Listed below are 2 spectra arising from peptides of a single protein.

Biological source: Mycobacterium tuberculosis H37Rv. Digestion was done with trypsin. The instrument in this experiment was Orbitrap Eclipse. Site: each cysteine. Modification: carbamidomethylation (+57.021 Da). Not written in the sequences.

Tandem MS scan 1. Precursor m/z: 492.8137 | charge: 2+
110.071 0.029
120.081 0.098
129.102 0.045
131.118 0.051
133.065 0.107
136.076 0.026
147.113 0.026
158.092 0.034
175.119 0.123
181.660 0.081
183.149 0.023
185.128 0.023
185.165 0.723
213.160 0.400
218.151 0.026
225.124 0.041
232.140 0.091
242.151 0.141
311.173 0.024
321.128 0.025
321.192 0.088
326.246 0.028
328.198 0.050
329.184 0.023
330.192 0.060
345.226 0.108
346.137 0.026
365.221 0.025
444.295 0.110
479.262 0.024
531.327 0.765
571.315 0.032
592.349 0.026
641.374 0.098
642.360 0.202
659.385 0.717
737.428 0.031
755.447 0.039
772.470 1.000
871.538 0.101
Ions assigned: 175.119 is y1; 232.140 is y2; 345.226 is y3; 444.295 is y4; 531.327 is y5; 659.385 is y6; 330.192 is y6(2+); 772.470 is y7; 871.538 is y8; 213.160 is b2; 326.246 is b3; 158.092 is y1-NH3; 328.198 is y3-NH3; 641.374 is y6-H2O; 642.360 is y6-NH3; 321.192 is y6-H2O(2+); 755.447 is y7-NH3; 185.165 is a2; 242.151 is IQ internal; 311.173 is IQS-H2O internal; 329.184 is IQS internal
Rank 1: LVIQSVLGR
Match probability: 99%

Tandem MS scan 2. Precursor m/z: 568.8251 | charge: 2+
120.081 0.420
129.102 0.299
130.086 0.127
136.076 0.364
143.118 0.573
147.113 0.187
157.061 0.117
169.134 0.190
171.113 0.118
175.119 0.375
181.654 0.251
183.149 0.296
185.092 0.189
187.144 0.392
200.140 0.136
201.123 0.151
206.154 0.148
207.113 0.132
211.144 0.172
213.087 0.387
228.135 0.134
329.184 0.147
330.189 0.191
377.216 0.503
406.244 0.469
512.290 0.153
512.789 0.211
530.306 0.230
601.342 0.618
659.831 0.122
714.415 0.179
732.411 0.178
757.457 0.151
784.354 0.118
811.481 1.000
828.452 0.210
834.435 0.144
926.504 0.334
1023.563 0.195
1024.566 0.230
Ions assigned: 175.119 is y1; 530.306 is y5; 601.342 is y6; 811.481 is y8; 406.244 is y8(2+); 926.504 is y9; 1023.563 is y10; 512.290 is y10(2+); 211.144 is b2; 183.149 is a2; 1024.566 is y10 13C
Rank 1: IPDPIAALGNR
Match probability: 99%

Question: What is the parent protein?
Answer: Carotenoid cleavage oxygenase (Rv0654, P9WPR5).

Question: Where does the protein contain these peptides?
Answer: LVIQSVLGR (249-257), IPDPIAALGNR (260-270).

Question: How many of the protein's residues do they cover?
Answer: The sequence coverage is 20 of 501 residues, equal to 4%.